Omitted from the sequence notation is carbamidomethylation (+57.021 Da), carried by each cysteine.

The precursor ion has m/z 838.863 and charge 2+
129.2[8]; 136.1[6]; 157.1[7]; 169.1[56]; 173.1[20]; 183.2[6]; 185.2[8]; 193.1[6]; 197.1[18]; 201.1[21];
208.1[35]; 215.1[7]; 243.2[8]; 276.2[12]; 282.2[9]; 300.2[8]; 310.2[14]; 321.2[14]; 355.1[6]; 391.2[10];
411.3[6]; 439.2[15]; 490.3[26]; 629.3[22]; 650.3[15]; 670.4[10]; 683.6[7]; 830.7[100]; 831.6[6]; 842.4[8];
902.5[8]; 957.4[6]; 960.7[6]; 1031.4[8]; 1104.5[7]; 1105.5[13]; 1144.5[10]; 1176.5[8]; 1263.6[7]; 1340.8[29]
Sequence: AEVDSAFDNYEFNR, 90%
Modified residues: none
Explained intensity: 33%
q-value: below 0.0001
Organism: Mycolicibacterium smegmatis
Annotation: 842.4 (y6); 957.4 (y7); 1104.5 (y8); 201.1 (b2); 300.2 (b3); 157.1 (y1-H2O); 183.2 (b2-H2O); 282.2 (b3-H2O); 173.1 (a2); 830.7 (p-NH3++); 136.1 (imm Y)

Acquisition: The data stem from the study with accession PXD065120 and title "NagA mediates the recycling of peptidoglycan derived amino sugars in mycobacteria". The biological material was derived from Mycolicibacterium smegmatis. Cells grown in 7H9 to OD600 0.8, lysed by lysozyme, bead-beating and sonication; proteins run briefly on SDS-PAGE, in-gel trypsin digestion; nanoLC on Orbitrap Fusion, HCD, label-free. Sample details: material: whole cells; medium: Middlebrook 7H9; time: mid-exponential phase (OD600 0.8); genotype: nagA deletion mutant. Peptides were generated by digestion with trypsin. The mass spectrometer was Orbitrap Fusion. Fragment masses are of low resolution, good to about 0.5 m/z.